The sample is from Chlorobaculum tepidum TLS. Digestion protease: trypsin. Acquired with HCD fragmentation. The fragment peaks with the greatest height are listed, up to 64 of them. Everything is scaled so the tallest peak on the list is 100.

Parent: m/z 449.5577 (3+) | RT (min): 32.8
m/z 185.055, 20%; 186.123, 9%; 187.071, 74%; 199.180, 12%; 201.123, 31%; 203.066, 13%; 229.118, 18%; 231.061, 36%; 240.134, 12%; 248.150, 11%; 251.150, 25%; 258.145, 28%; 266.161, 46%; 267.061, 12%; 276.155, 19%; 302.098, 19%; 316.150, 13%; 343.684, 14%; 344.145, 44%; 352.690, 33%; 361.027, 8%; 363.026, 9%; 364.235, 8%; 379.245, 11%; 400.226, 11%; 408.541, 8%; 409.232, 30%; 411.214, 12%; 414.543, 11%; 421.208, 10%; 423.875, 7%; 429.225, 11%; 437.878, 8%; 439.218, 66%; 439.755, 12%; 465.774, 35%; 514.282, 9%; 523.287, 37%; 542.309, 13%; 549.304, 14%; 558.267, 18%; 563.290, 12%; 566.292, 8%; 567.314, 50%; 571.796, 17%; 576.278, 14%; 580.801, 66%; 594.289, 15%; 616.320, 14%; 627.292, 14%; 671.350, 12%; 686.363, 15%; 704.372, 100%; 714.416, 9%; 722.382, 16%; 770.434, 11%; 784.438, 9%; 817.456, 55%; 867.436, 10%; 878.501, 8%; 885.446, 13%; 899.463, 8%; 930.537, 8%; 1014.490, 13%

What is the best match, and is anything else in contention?
DADDLLHKYEK (99%)

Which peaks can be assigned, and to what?
* 187.071 = b2
* 201.123 = internal DL-CO
* 203.066 = internal DD-CO
* 229.118 = internal DL
* 231.061 = internal DD
* 251.150 = internal LH
* 258.145 = y2-H2O
* 266.161 = internal HK
* 276.155 = y2
* 302.098 = b3
* 343.684 = y5-H2O++
* 344.145 = internal DDL
* 352.690 = y5++
* 364.235 = internal LLH
* 379.245 = internal LHK
* 400.226 = y6-H2O++
* 409.232 = y6++
* 411.214 = y10+++
* 421.208 = y3-H2O
* 429.225 = internal HKY
* 439.218 = y3
* 465.774 = y7++
* 514.282 = y8-H2O++
* 523.287 = y8++
* 542.309 = internal LHKY
* 549.304 = y4-H2O
* 558.267 = internal HKYE
* 567.314 = y4
* 571.796 = y9-H2O++
* 580.801 = y9++
* 616.320 = y10++
* 686.363 = y5-H2O
* 704.372 = y5
* 817.456 = y6
* 930.537 = y7